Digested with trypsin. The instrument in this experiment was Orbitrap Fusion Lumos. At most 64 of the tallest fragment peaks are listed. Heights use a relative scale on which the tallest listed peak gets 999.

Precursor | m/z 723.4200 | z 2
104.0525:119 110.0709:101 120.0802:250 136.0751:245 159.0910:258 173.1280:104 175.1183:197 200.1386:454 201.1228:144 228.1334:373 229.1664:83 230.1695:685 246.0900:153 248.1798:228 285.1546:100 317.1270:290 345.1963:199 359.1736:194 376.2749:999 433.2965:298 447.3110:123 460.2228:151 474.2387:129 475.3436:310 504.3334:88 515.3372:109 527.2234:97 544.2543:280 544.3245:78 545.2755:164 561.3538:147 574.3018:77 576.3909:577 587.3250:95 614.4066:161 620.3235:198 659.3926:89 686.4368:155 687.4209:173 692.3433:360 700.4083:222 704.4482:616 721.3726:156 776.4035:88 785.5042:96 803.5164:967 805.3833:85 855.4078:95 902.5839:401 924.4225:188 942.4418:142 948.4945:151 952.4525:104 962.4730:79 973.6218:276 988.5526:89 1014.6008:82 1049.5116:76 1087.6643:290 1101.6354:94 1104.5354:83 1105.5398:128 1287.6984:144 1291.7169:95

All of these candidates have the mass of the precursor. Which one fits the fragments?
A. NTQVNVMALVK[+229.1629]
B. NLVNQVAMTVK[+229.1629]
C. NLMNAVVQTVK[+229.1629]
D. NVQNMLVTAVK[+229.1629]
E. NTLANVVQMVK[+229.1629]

The answer is NLMNAVVQTVK[+229.1629], option C.

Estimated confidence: very strong, 99%
Identified fragments: 104.0525: imm(M), 173.1280: internal-TV-CO, 200.1386: a2, 201.1228: internal-TV, 228.1334: b2, 230.1695: tag ion, 246.0900: internal-MN, 285.1546: internal-NAV, 317.1270: internal-MNA, 359.1736: b3, 376.2749: y1, 475.3436: y2, 527.2234: b5-NH3, 544.2543: b5, 576.3909: y3, 686.4368: y4-H2O, 687.4209: y4-NH3, 704.4482: y4, 785.5042: y5-H2O, 803.5164: y5, 902.5839: y6, 973.6218: y7, 1087.6643: y8